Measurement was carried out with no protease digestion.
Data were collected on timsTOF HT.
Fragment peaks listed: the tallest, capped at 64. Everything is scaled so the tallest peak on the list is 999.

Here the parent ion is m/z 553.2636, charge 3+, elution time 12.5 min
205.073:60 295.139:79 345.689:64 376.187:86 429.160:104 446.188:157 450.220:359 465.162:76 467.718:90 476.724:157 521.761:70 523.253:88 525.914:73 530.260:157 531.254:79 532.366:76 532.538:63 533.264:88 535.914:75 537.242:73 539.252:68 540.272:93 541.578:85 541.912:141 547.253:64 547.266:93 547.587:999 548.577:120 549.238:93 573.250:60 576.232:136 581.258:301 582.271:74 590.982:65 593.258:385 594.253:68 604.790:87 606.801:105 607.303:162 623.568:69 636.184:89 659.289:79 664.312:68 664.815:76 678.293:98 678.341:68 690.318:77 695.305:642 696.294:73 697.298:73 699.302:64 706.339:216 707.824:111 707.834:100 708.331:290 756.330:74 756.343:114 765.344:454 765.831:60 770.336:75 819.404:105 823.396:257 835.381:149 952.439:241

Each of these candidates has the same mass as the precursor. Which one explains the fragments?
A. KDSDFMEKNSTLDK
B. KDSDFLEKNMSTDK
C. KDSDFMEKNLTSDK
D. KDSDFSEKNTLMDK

B

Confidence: near certain, 99%
Marked peaks: 376.19 int. DFL, 429.16 b4-17, 446.19 b4, 450.22 y4, 465.16 int. DSDF, 467.72 y8-18^2, 476.72 y8^2, 530.26 b9-18^2, 533.26 y9^2, 547.25 precursor-18^3, 547.59 precursor-17^3, 576.23 b5-17, 581.26 y5, 593.26 b5, 604.79 b10^2, 606.80 y10^2, 664.31 y11^2, 664.82 y11^2 iso1, 690.32 b12-17^2, 695.31 y6, 706.34 b6, 707.83 y12^2, 756.34 b13^2, 765.34 y13^2, 823.40 y7, 835.38 b7, 952.44 y8